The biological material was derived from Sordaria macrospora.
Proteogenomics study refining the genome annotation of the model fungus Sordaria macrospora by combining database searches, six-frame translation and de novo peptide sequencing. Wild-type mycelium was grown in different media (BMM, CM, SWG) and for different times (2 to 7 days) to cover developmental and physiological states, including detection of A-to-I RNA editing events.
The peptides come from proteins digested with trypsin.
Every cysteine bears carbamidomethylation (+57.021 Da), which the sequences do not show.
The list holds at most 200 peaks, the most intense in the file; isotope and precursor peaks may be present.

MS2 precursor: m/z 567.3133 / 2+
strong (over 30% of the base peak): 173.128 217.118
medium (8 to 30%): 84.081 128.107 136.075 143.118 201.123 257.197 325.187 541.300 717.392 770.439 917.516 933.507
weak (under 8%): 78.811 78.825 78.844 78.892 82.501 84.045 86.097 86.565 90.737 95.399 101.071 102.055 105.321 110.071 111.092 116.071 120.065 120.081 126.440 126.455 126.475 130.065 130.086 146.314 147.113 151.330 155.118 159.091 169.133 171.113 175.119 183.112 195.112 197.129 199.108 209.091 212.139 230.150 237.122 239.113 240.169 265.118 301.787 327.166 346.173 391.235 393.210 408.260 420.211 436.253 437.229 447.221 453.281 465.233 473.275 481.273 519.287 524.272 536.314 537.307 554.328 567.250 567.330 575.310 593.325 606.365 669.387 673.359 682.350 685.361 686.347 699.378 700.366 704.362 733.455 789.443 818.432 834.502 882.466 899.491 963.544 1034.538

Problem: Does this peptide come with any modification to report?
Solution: No reportable modification.

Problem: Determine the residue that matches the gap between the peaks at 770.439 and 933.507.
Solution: Delta = 163.068; match: tyrosine (Y) (residue mass 163.063).

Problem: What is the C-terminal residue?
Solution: T = threonine.

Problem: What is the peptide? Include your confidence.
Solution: VTYTKPVQPT
Probability correct: 99%

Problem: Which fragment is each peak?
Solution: 120.065 -> y1; 217.118 -> y2; 541.300 -> y5; 669.387 -> y6; 770.439 -> y7; 933.507 -> y8; 1034.538 -> y9; 201.123 -> b2; 465.233 -> b4; 593.325 -> b5; 789.443 -> b7; 917.516 -> b8; 102.055 -> y1-H2O; 199.108 -> y2-H2O; 327.166 -> y3-H2O; 524.272 -> y5-NH3; 183.112 -> b2-H2O; 346.173 -> b3-H2O; 447.221 -> b4-H2O; 575.310 -> b5-H2O; 673.359 -> b6-NH3; 899.491 -> b8-H2O; 173.128 -> a2; 169.133 -> PV-CO internal; 197.129 -> PV internal; 212.139 -> TK-H2O internal; 230.150 -> TK internal; 237.122 -> TY-CO internal; 265.118 -> TY internal; 325.187 -> PVQ internal; 393.210 -> YTK internal; 453.281 -> KPVQ internal; 84.045 -> imm(Q-NH3); 84.081 -> imm(K-NH3); 101.071 -> imm(Q); 136.075 -> imm(Y)

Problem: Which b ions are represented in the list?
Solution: b2, b4, b5, b7 and b8.

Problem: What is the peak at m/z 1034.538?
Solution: At m/z 1034.538 the ion is y9, which denotes the last 9 residues (TYTKPVQPT), charge 1+.

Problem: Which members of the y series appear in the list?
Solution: y1, y2, y5, y6, y7, y8 and y9.

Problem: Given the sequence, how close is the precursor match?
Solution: The theoretical m/z is 567.3137, which gives an error of -0.7 ppm.